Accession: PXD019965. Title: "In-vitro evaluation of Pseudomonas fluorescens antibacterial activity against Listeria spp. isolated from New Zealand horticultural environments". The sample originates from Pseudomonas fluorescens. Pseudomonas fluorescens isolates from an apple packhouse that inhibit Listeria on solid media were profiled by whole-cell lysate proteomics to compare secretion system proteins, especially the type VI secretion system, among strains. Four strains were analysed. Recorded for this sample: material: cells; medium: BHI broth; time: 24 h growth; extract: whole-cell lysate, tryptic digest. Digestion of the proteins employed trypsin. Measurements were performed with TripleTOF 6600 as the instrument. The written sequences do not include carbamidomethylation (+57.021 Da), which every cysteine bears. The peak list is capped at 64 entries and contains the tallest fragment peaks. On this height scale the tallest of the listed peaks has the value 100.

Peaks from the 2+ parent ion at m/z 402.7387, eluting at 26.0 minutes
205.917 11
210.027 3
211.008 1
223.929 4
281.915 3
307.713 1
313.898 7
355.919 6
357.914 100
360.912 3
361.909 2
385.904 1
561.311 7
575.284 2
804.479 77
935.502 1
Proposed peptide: ARYIGPK
Reliability: 60%
Close rivals: other 40%
Observed mass: 803.463 Da
Identified fragments: 561.311 [b5]